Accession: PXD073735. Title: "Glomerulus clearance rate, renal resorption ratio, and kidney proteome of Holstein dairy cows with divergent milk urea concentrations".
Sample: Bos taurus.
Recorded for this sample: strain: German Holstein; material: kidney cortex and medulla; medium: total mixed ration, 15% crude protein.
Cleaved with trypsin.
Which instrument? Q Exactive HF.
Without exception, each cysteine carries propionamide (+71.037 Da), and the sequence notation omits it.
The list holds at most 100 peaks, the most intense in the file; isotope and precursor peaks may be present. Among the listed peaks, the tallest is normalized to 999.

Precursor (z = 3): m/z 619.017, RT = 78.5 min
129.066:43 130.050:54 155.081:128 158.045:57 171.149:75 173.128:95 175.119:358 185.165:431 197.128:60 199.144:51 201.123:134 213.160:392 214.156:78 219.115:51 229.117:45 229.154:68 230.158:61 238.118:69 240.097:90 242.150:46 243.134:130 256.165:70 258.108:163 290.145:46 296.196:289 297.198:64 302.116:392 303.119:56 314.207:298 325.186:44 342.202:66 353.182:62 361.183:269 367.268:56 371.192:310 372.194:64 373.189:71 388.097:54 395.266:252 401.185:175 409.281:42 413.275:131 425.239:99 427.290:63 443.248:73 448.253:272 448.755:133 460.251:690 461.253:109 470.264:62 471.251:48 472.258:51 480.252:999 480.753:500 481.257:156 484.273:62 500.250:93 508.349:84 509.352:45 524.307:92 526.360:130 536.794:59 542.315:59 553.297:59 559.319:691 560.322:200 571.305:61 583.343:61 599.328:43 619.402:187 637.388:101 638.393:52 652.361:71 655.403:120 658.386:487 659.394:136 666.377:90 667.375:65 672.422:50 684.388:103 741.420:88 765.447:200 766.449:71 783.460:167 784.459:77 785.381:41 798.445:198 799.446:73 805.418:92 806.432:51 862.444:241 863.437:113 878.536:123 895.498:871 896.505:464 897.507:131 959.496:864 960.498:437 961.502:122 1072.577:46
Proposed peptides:
- VLTVLEQIPGM(ox)VVVADR: high, 99%
Mods: oxidation on M11
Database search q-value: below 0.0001
Assignments:
m/z 155.081: PG internal
m/z 171.149: VV-28 internal
m/z 173.128: TV-28 internal
m/z 175.119: y1
m/z 185.165: a2
m/z 199.144: VV internal
m/z 201.123: TV internal
m/z 213.160: b2
m/z 214.156: QI-28 internal
m/z 240.097: EQ-18 internal
m/z 242.150: QI internal
m/z 243.134: LE internal
m/z 258.108: EQ internal
m/z 290.145: y2
m/z 296.196: b3-18
m/z 297.198: b3-18 M+1
m/z 302.116: PGM(ox) internal
m/z 303.119: PGM(ox) internal M+1
m/z 314.207: b3
m/z 342.202: VLE internal
m/z 353.182: LEQ-18 internal
m/z 361.183: y3
m/z 371.192: LEQ internal
m/z 372.194: LEQ internal M+1
m/z 395.266: b4-18
m/z 401.185: PGM(ox)V internal
m/z 413.275: b4
m/z 427.290: LTVL internal
m/z 443.248: TVLE internal
m/z 448.253: y9-64(2+)
m/z 448.755: y9-64(2+) M+1
m/z 460.251: y4
m/z 461.253: y4 M+1
m/z 471.251: y9-18(2+)
m/z 480.252: y9(2+)
m/z 480.753: y9(2+) M+1
m/z 481.257: y9(2+) M+2
m/z 484.273: LEQI internal
m/z 500.250: PGM(ox)VV internal
m/z 508.349: b5-18
m/z 509.352: b5-18 M+1
m/z 526.360: b5
m/z 536.794: y10(2+)
m/z 559.319: y5
m/z 560.322: y5 M+1
m/z 637.388: b6-18
m/z 638.393: b6-18 M+1
m/z 655.403: b6
m/z 658.386: y6
m/z 659.394: y6 M+1
m/z 741.420: y7-64
m/z 765.447: b7-18
m/z 766.449: b7-18 M+1
m/z 783.460: b7
m/z 784.459: b7 M+1
m/z 798.445: y8-64
m/z 799.446: y8-64 M+1
m/z 805.418: y7
m/z 862.444: y8
m/z 878.536: b8-18
m/z 895.498: y9-64
m/z 896.505: y9-64 M+1
m/z 897.507: y9-64 M+2
m/z 959.496: y9
m/z 960.498: y9 M+1
m/z 961.502: y9 M+2
m/z 1072.577: y10